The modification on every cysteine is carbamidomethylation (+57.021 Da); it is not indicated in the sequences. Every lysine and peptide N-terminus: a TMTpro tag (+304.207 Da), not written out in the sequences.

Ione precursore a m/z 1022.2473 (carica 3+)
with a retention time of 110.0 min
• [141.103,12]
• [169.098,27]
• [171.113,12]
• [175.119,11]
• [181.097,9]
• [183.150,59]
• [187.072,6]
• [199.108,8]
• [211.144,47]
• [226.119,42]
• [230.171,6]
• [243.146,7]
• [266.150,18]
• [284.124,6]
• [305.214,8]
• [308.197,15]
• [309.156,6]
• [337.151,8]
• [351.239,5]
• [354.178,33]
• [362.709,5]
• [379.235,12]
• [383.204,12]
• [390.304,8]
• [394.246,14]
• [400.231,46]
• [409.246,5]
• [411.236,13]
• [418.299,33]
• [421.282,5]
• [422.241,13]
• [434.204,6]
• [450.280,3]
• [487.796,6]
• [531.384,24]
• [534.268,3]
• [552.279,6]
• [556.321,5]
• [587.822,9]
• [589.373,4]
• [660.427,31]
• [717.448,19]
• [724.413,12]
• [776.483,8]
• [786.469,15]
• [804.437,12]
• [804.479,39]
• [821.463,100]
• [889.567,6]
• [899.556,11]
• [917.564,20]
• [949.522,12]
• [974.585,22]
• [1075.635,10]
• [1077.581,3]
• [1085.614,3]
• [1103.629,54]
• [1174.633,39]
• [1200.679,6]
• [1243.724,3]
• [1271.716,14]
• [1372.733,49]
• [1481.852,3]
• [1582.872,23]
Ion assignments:
- 175.119: y_1 +R
- 400.231: y_3 +PQ
- 556.321: y_5 +GV
- 724.413: y_7 +PA
- 362.709: y_7²⁺
- 821.463: y_8 +P
- 411.236: y_8²⁺
- 949.522: y_9 +Q
- 1077.581: y_10 +Q
- 1174.633: y_11 +P
- 587.822: y_11²⁺
- 1372.733: y_13 +PT
- 1582.872: y_15 +PL
- 418.299: b_1 +L
- 531.384: b_2 +L
- 660.427: b_3 +E
- 717.448: b_4 +G
- 804.479: b_5 +S
- 917.564: b_6 +L
- 974.585: b_7 +G
- 1103.629: b_8 +E
- 1200.679: b_9 +P
- 1271.716: b_10 +A
- 1481.852: b_12 +PL
- 383.204: y_3-NH3
- 804.437: y_8-NH3
- 786.469: b_5-H2O
- 899.556: b_6-H2O
- 1085.614: b_8-H2O
- 390.304: a_1
- 776.483: a_5
- 889.567: a_6
- 1075.635: a_8
- 1243.724: a_10
- 141.103: int(PA-CO)
- 169.098: int(PA)
- 171.113: int(LG)
- 181.097: int(PT-H2O)
- 183.150: int(PL-CO)
- 187.072: int(EG)
- 199.108: int(PT)
- 211.144: int(PL)
- 226.119: int(PQ)
- 266.150: int(PAP)
- 284.124: int(GEP)
- 308.197: int(PLP)
- 354.178: int(PQQ)
- 379.235: int(PAPL)
- 409.246: int(PLPT)
- 421.282: int(PLPL)
- 422.241: int(PPAGV)
- 552.279: int(PTPQQ)
- 589.373: int(PAPLPL)
- 305.214: intact tag
Proposed sequence: LLEGSLGEPAPLPLPTPQQPPAGVPQR picked at isotope +1
Probability correct: 0.90
Mods: only the fixed ones; Elemental formula: C133[13C]7H228N34[15N]2O40; Theoretical neutral mass: 3062.7089 Da; Share of listed intensity explained: 94%; Order not shown by the fragments: P11-L12, P13-L14, P15-T16, P21-A22, G23-V24, P25-Q26

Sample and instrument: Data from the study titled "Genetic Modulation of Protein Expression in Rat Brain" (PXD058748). The sample derives from Rattus norvegicus. Recorded for this sample: material: whole brain. Proteins were digested with trypsin. Instrument used: Orbitrap Fusion. Fragmentation used: HCD.